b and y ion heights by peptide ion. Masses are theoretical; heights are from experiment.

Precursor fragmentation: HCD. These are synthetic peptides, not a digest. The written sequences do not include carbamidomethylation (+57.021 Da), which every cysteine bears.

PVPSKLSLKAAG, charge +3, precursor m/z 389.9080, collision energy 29
- 147.076 | 69 y2
- 197.128 | 308 b2
- 218.114 | 44 y3
- 294.181 | 8 b3
- 311.700 | 6 b6++
- 346.208 | 114 y4
- 381.213 | 15 b4
- 394.255 | 107 y8++
- 437.771 | 115 y9++
- 459.293 | 69 y5
- 486.298 | 1000 y10++
- 511.324 | 6 b10++
- 535.832 | 73 y11++
- 546.325 | 229 y6
- 659.409 | 152 y7
- 787.504 | 66 y8
- 874.536 | 99 y9
- 971.588 | 7 y10

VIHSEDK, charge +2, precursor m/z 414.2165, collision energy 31
- 147.113 | 211 y1
- 213.160 | 112 b2
- 262.140 | 364 y2
- 308.140 | 918 y5++
- 350.219 | 154 b3
- 364.682 | 261 y6++
- 391.182 | 117 y3
- 437.251 | 10 b4
- 478.214 | 593 y4
- 566.293 | 25 b5
- 615.273 | 1000 y5
- 681.320 | 46 b6
- 728.357 | 172 y6

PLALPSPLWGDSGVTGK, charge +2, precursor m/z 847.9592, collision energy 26
- 147.113 | 64 y1
- 204.134 | 32 y2
- 211.144 | 228 b2
- 282.181 | 880 b3
- 305.182 | 56 y3
- 395.265 | 548 b4
- 461.272 | 15 y5
- 492.318 | 49 b5
- 548.304 | 79 y6
- 558.788 | 42 y11++
- 579.350 | 49 b6
- 650.830 | 144 y13++
- 707.372 | 100 y14++
- 720.352 | 84 y8
- 742.891 | 32 y15++
- 789.487 | 27 b8
- 799.433 | 38 y16++
- 906.432 | 49 y9
- 1116.568 | 143 y11
- 1147.615 | 31 b11
- 1203.600 | 51 y12
- 1300.653 | 1000 y13
- 1413.737 | 72 y14
- 1484.774 | 64 y15

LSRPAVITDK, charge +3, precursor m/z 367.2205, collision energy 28
- 147.113 | 164 y1
- 179.116 | 2 b3++
- 182.097 | 1 y3++
- 201.123 | 10 b2
- 227.642 | 1 b4++
- 238.639 | 26 y4++
- 262.140 | 186 y2
- 263.161 | 28 b5++
- 312.695 | 24 b6++
- 357.224 | 45 b3
- 363.187 | 321 y3
- 369.237 | 2 b7++
- 372.219 | 13 y7++
- 419.761 | 2 b8++
- 450.269 | 74 y8++
- 454.277 | 5 b4
- 476.271 | 228 y4
- 477.274 | 38 b9++
- 493.785 | 1000 y9++
- 525.314 | 344 b5
- 575.340 | 32 y5
- 624.383 | 327 b6
- 646.377 | 11 y6
- 737.467 | 12 b7
- 743.430 | 49 y7